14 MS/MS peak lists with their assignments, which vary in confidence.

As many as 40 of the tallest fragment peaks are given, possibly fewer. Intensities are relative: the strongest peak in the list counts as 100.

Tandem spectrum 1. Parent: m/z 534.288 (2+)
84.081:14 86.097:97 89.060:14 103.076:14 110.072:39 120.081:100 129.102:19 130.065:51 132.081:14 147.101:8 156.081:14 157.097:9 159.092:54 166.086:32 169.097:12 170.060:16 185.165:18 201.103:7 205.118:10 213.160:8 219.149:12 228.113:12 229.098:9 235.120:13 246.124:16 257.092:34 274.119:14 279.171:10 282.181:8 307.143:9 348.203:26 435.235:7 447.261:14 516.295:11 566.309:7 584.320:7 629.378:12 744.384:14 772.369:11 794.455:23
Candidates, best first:
#1 WSPIHPALF [99%]
Intensity explained: 61%; Precursor neutral mass: 1066.561 Da
Peak identities:
86.097: imm L/I
110.072: imm H
120.081: imm F
159.092: imm W
166.086: y1+
169.097: int. PA
235.120: int. HP
246.124: a2+
274.119: b2+
279.171: y2+
282.181: int. PAL
348.203: int. PIH
435.235: int. SPIH
447.261: y4+
516.295: int. PIHPA
584.320: y5+
629.378: int. PIHPAL
794.455: y7+

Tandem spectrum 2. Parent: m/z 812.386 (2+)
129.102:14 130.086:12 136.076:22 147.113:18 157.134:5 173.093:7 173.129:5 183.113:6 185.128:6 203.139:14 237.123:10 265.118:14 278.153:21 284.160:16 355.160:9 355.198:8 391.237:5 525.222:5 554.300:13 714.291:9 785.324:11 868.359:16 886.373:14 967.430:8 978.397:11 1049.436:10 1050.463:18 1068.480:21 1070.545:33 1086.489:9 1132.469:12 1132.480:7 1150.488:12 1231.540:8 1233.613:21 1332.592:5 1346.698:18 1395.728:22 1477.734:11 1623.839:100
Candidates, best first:
#1 YTPEQC(cam)AQATVTALA [90%]
Intensity explained: 24%; Precursor neutral mass: 1622.757 Da
Peak identities:
136.076: imm Y
185.128: y2-H2O+
203.139: y2+
237.123: a2+
265.118: b2+
355.160: int. PEQ
714.291: int. PEQC(cam)AQ
978.397: b8+
1049.436: b9+
1132.469: b10-H2O+
1150.488: b10+
1231.540: b11-H2O+
1332.592: b12-H2O+

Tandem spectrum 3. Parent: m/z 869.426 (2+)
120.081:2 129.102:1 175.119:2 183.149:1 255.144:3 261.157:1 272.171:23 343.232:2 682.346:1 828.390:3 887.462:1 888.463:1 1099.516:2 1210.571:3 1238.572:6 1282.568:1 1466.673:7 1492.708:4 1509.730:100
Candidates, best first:
#1 IDPLAERDTYYEPR [90%]
Intensity explained: 88%; Precursor neutral mass: 1736.837 Da
Peak identities:
175.119: y1+
255.144: y2-NH3+
272.171: y2+
828.390: y6+
1099.516: y8+
1282.568: y10-NH3+
1466.673: b12+
1492.708: y12-NH3+
1509.730: y12+

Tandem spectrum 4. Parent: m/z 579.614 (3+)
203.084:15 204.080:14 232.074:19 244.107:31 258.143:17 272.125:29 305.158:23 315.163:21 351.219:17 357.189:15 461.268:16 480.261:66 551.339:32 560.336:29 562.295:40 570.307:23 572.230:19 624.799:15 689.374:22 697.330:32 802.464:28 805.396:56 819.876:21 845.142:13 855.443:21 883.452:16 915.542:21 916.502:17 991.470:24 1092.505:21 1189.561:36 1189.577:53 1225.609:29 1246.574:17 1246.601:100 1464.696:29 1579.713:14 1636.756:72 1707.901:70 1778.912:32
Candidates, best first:
#1 VGDAFGPTWSTHWFK selected as M+1 [99%]
Intensity explained: 42%; Precursor neutral mass: 1735.820 Da (M+1 peak)
Peak identities:
272.125: b3+
480.261: y3+
697.330: y11++
805.396: y6+
991.470: y7+
1092.505: y8+
1189.577: y9+
1246.601: y10+
1464.696: y12+
1579.713: y13+
1636.756: y14+

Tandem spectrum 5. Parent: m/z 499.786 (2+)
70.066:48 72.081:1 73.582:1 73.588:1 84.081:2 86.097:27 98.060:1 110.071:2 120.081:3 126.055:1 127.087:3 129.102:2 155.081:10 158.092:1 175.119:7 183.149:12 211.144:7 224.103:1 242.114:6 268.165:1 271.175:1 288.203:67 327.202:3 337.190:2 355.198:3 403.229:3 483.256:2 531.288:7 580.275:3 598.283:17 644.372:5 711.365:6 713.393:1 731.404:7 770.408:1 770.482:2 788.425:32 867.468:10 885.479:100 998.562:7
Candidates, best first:
#1 LPGSLQDIR [75%]
Precursor neutral mass: 997.557 Da
Peak identities:
70.066: imm P
86.097: imm L/I
127.087: int. PG-CO
155.081: int. PG
158.092: y1-NH3+
175.119: y1+
183.149: a2+
211.144: b2+
224.103: int. PGS-H2O
242.114: int. PGS
268.165: b3+
271.175: y2-NH3+
288.203: y2+
327.202: a4+
337.190: b4-H2O+
355.198: b4+
403.229: y3+
483.256: int. PGSLQ
531.288: y4+
598.283: int. PGSLQD
644.372: y5+
711.365: b7+
713.393: y6-H2O+
731.404: y6+
770.408: y7-H2O+
788.425: y7+
867.468: y8-H2O+
885.479: y8+
998.562: precursor+

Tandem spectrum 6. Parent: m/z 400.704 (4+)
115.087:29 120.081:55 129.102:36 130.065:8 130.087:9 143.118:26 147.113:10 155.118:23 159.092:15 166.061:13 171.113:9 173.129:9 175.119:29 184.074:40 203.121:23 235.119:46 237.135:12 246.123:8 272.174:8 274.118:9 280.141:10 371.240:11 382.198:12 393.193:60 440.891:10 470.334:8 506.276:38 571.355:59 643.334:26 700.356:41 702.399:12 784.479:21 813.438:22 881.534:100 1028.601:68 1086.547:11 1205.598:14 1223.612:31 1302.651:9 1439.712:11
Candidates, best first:
#1 (carb)-VHPHSWLGHISMR [75%]
Precursor neutral mass: 1598.787 Da
Peak identities:
115.087: a1+
159.092: imm W
175.119: y1+
280.141: b2+
393.193: y3+
440.891: y11+++
506.276: y4+
643.334: y5+
700.356: y6+
813.438: y7+
1086.547: y9+
1205.598: y10-H2O+
1223.612: y10+
1302.651: y11-H2O+
1439.712: y12-H2O+

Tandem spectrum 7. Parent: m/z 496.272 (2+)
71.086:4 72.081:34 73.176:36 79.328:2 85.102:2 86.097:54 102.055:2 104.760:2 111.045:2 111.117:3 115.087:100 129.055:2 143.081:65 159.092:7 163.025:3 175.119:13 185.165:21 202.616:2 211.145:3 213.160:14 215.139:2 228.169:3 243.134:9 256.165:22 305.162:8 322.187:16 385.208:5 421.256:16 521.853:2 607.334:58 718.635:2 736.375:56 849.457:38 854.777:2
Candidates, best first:
#1 (carb)-VLEWVFR [85%]
Intensity explained: 83%; Precursor neutral mass: 990.529 Da
Peak identities:
72.081: imm V
86.097: imm L/I
102.055: imm E
115.087: a1+
143.081: b1+
159.092: imm W
175.119: y1+
215.139: int. LE-CO
228.169: a2+
243.134: int. LE
256.165: b2+
305.162: y2-NH3+
322.187: y2+
385.208: b3+
421.256: y3+
607.334: y4+
736.375: y5+
849.457: y6+

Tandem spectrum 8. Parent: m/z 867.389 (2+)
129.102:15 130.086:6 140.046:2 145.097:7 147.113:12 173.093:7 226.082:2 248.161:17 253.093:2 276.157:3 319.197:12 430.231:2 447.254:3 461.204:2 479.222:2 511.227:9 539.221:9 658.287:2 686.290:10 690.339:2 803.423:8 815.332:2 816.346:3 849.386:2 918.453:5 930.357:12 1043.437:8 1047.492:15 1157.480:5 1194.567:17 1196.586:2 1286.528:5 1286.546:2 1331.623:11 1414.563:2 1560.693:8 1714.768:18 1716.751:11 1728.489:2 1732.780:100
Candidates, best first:
#1 TANDHFEDLNEQATK selected as M+1 [90%]
Intensity explained: 85%; Precursor neutral mass: 1732.763 Da (M+1 peak)
Peak identities:
129.102: y1-H2O+
130.086: y1-NH3+
145.097: a2+
147.113: y1+
173.093: b2+
248.161: y2+
253.093: int. DH
319.197: y3+
430.231: y4-NH3+
447.254: y4+
511.227: a5+
539.221: b5+
686.290: b6+
690.339: y6+
803.423: y7+
815.332: b7+
918.453: y8+
930.357: b8+
1043.437: b9+
1047.492: y9+
1157.480: b10+
1194.567: y10+
1286.528: b11+
1331.623: y11+
1560.693: y13+
1732.780: precursor+

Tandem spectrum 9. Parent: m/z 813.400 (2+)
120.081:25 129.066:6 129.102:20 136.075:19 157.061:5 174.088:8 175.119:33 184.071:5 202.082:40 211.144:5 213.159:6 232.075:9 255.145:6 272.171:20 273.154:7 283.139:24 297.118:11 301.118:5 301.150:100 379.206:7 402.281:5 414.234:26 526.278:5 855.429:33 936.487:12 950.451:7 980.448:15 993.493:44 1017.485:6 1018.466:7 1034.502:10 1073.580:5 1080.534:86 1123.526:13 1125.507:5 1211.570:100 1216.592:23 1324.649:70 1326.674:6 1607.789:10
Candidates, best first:
#1 NSVLMSGFEEEVKR selected as M+1 [90%]
Intensity explained: 69%; Precursor neutral mass: 1624.785 Da (M+1 peak)
Peak identities:
120.081: imm F
174.088: a2+
175.119: y1+
184.071: b2-H2O+
202.082: b2+
213.159: int. VL
273.154: a3+
283.139: b3-H2O+
301.150: b3+
402.281: y3+
414.234: b4+
936.487: y7+
993.493: y8+
1080.534: y9+
1211.570: y10+
1324.649: y11+

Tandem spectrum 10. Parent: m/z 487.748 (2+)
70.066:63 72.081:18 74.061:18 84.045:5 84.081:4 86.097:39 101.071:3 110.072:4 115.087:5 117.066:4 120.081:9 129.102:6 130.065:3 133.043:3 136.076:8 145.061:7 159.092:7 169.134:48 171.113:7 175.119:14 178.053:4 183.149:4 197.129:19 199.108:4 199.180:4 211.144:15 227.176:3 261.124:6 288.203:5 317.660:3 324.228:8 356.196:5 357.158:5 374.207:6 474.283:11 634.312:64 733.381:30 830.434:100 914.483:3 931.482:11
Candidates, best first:
#1 (carb)-TPVC(cam)WLR [90%]
Intensity explained: 78%; Precursor neutral mass: 973.481 Da
Peak identities:
70.066: imm P
72.081: imm V
74.061: imm T
86.097: imm L/I
117.066: a1+
133.043: imm C(cam)
145.061: b1+
159.092: imm W
169.134: int. PV-CO
175.119: y1+
197.129: int. PV
288.203: y2+
317.660: y4++
357.158: int. PVC(cam)
474.283: y3+
634.312: y4+
733.381: y5+
830.434: y6+

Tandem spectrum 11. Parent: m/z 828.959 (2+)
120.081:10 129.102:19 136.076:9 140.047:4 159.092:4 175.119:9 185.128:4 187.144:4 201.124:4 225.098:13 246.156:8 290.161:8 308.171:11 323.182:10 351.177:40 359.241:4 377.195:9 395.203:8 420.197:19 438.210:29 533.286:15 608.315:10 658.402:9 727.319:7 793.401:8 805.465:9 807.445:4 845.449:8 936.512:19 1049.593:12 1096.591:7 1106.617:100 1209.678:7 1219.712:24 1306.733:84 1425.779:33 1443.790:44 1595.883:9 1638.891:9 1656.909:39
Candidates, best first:
#1 (carb)-GIHSIGLMFWLLAR [90%]
Intensity explained: 82%; Precursor neutral mass: 1655.903 Da
Peak identities:
120.081: imm F
159.092: imm W
175.119: y1+
185.128: int. LA
201.124: int. SI
225.098: int. HS
246.156: y2+
323.182: a3+
351.177: b3+
359.241: y3+
395.203: int. HSIG
420.197: b4-H2O+
438.210: b4+
533.286: b5-H2O+
608.315: b6+
658.402: y5+
805.465: y6+
936.512: y7+
1049.593: y8+
1106.617: y9+
1219.712: y10+
1306.733: y11+
1425.779: y12-H2O+
1443.790: y12+
1656.909: precursor+

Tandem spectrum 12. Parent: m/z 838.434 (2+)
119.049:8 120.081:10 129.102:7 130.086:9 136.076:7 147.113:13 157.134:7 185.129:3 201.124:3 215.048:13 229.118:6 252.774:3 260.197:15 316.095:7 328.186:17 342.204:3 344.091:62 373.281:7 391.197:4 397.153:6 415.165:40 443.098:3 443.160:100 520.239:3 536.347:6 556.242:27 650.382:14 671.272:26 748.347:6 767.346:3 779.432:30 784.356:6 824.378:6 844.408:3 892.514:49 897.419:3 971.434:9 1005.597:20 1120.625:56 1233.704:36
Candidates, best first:
#1 C(pyrocam)AEVLDILENYLLK [75%]
Precursor neutral mass: 1674.853 Da
Peak identities:
129.102: y1-H2O+
130.086: y1-NH3+
136.076: imm Y
147.113: y1+
201.124: int. EV-CO
215.048: b2+
229.118: int. EV
260.197: y2+
316.095: a3+
328.186: int. VLD
342.204: int. EVL
344.091: b3+
373.281: y3+
391.197: int. NYL
415.165: a4+
443.160: b4+
520.239: int. LENY
536.347: y4+
556.242: b5+
650.382: y5+
671.272: b6+
779.432: y6+
784.356: b7+
892.514: y7+
1005.597: y8+
1120.625: y9+
1233.704: y10+

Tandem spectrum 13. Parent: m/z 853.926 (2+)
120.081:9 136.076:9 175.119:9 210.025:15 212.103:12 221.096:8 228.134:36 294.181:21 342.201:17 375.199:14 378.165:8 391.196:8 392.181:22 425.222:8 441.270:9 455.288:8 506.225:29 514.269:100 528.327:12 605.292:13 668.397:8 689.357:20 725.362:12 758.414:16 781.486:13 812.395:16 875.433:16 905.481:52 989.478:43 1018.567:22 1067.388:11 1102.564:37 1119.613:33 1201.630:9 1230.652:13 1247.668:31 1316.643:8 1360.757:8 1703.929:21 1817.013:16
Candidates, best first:
#1 (carb)-AIYDVINWTNVAER [85%]
Intensity explained: 36%; Precursor neutral mass: 1705.837 Da
Peak identities:
136.076: imm Y
175.119: y1+
228.134: b2+
375.199: y3+
378.165: int. YDV
391.196: b3+
392.181: int. IYD
506.225: b4+
605.292: b5+
689.357: y6+
875.433: y7+
989.478: y8+
1102.564: y9+
1201.630: y10+
1316.643: y11+

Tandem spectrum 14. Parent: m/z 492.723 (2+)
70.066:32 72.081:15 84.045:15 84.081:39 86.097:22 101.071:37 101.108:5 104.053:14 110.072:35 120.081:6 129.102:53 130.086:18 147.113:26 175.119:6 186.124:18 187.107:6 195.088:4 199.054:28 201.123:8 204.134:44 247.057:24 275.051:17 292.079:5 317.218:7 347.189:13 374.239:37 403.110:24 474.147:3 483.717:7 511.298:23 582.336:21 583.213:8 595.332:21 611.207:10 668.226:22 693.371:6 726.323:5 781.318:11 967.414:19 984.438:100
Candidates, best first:
#1 C(pyrocam)MQAHGIGK [75%]
Precursor neutral mass: 983.431 Da
Peak identities:
84.045: imm Q-NH3
84.081: imm K-NH3
86.097: imm L/I
101.071: imm Q
101.108: imm K
104.053: imm M
110.072: imm H
129.102: y1-H2O+
130.086: y1-NH3+
147.113: y1+
186.124: y2-H2O+
187.107: y2-NH3+
195.088: int. HG
204.134: y2+
247.057: a2+
275.051: b2+
317.218: y3+
347.189: y7-NH3++
374.239: y4+
403.110: b3+
474.147: b4+
483.717: precursor-H2O++
511.298: y5+
582.336: y6+
583.213: a5+
611.207: b5+
668.226: b6+
693.371: y7-NH3+
781.318: b7+
984.438: precursor+

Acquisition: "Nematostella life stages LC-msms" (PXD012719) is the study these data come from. Species sampled: Nematostella vectensis. The peptides come from proteins digested with trypsin. Recorded on Q Exactive. Fragment m/z values are singly charged equivalents where a charge could be assigned, and as recorded otherwise.